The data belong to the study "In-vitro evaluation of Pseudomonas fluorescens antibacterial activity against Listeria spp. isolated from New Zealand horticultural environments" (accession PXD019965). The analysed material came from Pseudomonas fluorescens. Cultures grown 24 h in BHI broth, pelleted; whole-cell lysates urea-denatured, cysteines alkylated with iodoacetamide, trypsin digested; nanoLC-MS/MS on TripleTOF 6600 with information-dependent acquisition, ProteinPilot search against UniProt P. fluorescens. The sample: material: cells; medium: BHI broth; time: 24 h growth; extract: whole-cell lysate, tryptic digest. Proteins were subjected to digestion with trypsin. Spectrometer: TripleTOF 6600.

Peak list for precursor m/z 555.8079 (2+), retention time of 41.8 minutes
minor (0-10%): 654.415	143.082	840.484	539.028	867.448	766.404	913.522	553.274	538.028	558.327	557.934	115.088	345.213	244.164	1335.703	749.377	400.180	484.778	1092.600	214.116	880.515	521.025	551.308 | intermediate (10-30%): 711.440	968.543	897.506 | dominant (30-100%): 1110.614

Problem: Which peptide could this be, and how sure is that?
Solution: AAAGEGPVLTPK
Chance of being right: 99%

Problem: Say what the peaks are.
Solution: y2+ 244.164, y3+ 345.213, y6+ 654.415, y7+ 711.440, y8+ 840.484, y9+ 897.506, y10+ 968.543, y10++ 484.778, b2+ 143.082, b3+ 214.116, b5+ 400.180, b9+ 766.404, b10+ 867.448, a2+ 115.088, p+ 1110.614

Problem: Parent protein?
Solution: DNA topoisomerase 1 (topA, A0A5E7W0I7), residues 56 to 67; the same sequence is also encoded elsewhere (other genes: 1).

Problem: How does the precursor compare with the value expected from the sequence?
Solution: Expected m/z 555.8113; deviation -6.1 ppm.